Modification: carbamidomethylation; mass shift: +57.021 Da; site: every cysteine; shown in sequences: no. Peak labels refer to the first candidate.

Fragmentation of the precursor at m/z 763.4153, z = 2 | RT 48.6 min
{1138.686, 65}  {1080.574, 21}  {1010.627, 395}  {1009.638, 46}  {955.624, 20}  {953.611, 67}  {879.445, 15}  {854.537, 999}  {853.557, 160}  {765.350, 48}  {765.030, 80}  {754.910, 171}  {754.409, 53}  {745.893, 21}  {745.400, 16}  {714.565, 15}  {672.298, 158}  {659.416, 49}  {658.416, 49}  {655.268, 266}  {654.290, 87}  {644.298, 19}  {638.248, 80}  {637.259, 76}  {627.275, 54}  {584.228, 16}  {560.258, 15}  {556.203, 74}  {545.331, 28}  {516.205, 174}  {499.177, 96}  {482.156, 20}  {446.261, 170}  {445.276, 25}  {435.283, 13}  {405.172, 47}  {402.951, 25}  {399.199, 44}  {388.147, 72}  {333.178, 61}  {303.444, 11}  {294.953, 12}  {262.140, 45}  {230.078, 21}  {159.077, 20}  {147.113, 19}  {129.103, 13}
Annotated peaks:
147.113,y1
262.140,y2
333.178,y3
446.261,y4
545.331,y5
658.416,y6
854.537,y8
953.611,y9
1010.627,y10
1138.686,y11
159.077,b2
388.147,b4
516.205,b5
672.298,b7
1080.574,b11
129.103,y1-H2O
499.177,b5-NH3
556.203,b6-NH3
654.290,b7-H2O
655.268,b7-NH3
644.298,a7
754.409,p-H2O²⁺
754.910,p-NH3²⁺
230.078,int. DN
399.199,int. NQGV
Top hit: ASDNQGVPVLVLAN[Deamidated]K
Est. probability: 99%
PTMs: deamidation on N14
Molecular formula: C66H112N18O23
Explained intensity: 79%
Measured neutral mass: 1524.816 Da

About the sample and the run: Sample origin: Homo sapiens. The protease here was trypsin. The method of fragmentation was HCD.